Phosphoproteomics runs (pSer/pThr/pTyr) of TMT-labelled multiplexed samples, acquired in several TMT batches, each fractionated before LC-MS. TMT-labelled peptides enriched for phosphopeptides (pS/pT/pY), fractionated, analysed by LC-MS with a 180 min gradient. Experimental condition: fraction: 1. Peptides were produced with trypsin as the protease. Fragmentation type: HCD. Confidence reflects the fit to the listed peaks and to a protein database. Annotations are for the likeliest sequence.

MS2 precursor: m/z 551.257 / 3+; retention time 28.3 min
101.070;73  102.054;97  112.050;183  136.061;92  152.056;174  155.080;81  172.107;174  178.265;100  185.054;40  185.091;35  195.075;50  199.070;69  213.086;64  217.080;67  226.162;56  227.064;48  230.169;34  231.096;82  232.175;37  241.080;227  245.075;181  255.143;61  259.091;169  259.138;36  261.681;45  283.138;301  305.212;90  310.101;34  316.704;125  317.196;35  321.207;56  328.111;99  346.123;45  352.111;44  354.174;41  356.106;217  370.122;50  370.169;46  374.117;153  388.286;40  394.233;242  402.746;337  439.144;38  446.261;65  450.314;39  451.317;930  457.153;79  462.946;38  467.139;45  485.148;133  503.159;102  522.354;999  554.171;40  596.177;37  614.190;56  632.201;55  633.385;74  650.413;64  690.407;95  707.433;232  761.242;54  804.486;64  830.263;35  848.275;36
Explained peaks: 451.317 = y1+, 226.162 = y1++, 522.354 = y2+, 261.681 = y2++, 650.413 = y3+, 707.433 = y4+, 804.486 = y5+, 402.746 = y5++, 446.261 = y6++, 259.091 = b2+, 374.117 = b3+, 503.159 = b4+, 632.201 = b5+, 761.242 = b6+, 848.275 = b7+, 633.385 = y3-NH3+, 317.196 = y3-NH3++, 690.407 = y4-NH3+, 394.233 = y5-NH3++, 241.080 = b2-H2O+, 356.106 = b3-H2O+, 485.148 = b4-H2O+, 614.190 = b5-H2O+, 830.263 = b7-H2O+, 102.054 = a1+, 231.096 = a2+, 346.123 = a3+, 155.080 = int PG, 185.091 = int SP, 199.070 = int ES-H2O, 217.080 = int ES, 227.064 = int ED-H2O, 245.075 = int ED, 283.138 = int PGQ, 354.174 = int PGQA, 370.169 = int SPGQ, 101.070 = imm Q, 305.212 = cleaved tag
Peptide call: EEDEEESPGQAK[+304.2071]
Confidence: 0.99
Not ruled out: none
Theoretical neutral mass: 1650.7545 Da | Intensity explained: 76% | Backbone bonds with an ion: 10 of 11 | Neutral mass: 1650.749 Da | Residues whose order the peaks leave open: none